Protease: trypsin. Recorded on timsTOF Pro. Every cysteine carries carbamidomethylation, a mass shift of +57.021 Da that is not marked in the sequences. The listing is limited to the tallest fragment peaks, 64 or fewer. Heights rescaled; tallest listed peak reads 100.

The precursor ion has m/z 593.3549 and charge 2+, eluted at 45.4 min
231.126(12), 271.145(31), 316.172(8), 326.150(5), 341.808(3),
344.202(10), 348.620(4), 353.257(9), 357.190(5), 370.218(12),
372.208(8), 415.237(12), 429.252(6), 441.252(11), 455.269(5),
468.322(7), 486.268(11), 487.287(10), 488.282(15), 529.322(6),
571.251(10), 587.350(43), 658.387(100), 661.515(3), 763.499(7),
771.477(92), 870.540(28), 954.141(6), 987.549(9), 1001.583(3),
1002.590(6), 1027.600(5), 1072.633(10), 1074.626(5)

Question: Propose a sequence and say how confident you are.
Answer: LAMVLAVLEAR
Estimated confidence: 0.99

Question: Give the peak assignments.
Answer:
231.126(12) [none], 271.145(31) [none], 316.172(8) [b3], 326.150(5) [none], 341.808(3) [none],
344.202(10) [internal MVL], 348.620(4) [none], 353.257(9) [none], 357.190(5) [y3-H2O], 370.218(12) [none],
372.208(8) [none], 415.237(12) [b4], 429.252(6) [none], 441.252(11) [none], 455.269(5) [none],
468.322(7) [none], 486.268(11) [none], 487.287(10) [none], 488.282(15) [y4], 529.322(6) [none],
571.251(10) [none], 587.350(43) [y5], 658.387(100) [y6], 661.515(3) [none], 763.499(7) [none],
771.477(92) [y7], 870.540(28) [y8], 954.141(6) [none], 987.549(9) [none], 1001.583(3) [y9],
1002.590(6) [none], 1027.600(5) [none], 1072.633(10) [none], 1074.626(5) [none]

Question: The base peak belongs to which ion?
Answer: m/z 658.387 is labelled y6, which refers to the last 6 residues (AVLEAR), charge 1+.